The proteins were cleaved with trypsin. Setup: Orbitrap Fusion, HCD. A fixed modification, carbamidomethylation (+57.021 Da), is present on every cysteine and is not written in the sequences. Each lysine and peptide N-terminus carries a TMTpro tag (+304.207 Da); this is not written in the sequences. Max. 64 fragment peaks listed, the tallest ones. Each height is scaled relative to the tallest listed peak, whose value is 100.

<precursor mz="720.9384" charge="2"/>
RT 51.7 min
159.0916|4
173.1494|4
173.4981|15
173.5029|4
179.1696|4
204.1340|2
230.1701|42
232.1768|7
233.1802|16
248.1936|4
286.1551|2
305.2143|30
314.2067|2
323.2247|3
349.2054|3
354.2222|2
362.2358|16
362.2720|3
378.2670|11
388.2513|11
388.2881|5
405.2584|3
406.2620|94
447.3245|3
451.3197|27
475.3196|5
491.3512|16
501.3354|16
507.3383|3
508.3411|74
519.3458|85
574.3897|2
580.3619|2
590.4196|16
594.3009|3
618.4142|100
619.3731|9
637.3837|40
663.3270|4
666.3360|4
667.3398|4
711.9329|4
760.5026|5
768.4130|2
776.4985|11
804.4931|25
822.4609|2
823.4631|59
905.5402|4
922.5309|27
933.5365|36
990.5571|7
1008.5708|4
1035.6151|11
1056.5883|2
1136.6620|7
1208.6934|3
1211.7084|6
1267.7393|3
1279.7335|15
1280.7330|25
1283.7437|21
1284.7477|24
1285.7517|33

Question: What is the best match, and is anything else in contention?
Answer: TIVWEGK
Reliability: 99%

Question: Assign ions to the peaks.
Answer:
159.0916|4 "W immonium"
173.1494|4 "?"
173.4981|15 "?"
173.5029|4 "?"
179.1696|4 "?"
204.1340|2 "?"
230.1701|42 "?"
232.1768|7 "?"
233.1802|16 "?"
248.1936|4 "?"
286.1551|2 "VW internal"
305.2143|30 "tag ion"
314.2067|2 "?"
323.2247|3 "?"
349.2054|3 "?"
354.2222|2 "?"
362.2358|16 "?"
362.2720|3 "?"
378.2670|11 "a(1)"
388.2513|11 "?"
388.2881|5 "?"
405.2584|3 "?"
406.2620|94 "b(1)"
447.3245|3 "?"
451.3197|27 "y(1)"
475.3196|5 "?"
491.3512|16 "a(2)"
501.3354|16 "b(2)-H2O"
507.3383|3 "?"
508.3411|74 "y(2)"
519.3458|85 "b(2)"
574.3897|2 "?"
580.3619|2 "?"
590.4196|16 "a(3)"
594.3009|3 "?"
618.4142|100 "b(3)"
619.3731|9 "y(3)-H2O"
637.3837|40 "y(3)"
663.3270|4 "?"
666.3360|4 "?"
667.3398|4 "?"
711.9329|4 "precursor-H2O²⁺"
760.5026|5 "?"
768.4130|2 "?"
776.4985|11 "a(4)"
804.4931|25 "b(4)"
822.4609|2 "?"
823.4631|59 "y(4)"
905.5402|4 "a(5)"
922.5309|27 "y(5)"
933.5365|36 "b(5)"
990.5571|7 "b(6)"
1008.5708|4 "?"
1035.6151|11 "y(6)"
1056.5883|2 "?"
1136.6620|7 "?"
1208.6934|3 "?"
1211.7084|6 "?"
1267.7393|3 "?"
1279.7335|15 "?"
1280.7330|25 "?"
1283.7437|21 "?"
1284.7477|24 "?"
1285.7517|33 "?"

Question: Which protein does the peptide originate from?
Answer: GDP-mannose 4,6 dehydratase (Gmds, F7FFK9), residues 295 to 301.

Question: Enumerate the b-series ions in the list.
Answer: b1, b2, b3, b4, b5 and b6.

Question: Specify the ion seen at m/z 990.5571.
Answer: That's b(6) at m/z 990.5571, in other words the first 6 residues (TIVWEG), charge 1+.

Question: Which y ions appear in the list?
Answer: y1, y2, y3, y4, y5 and y6.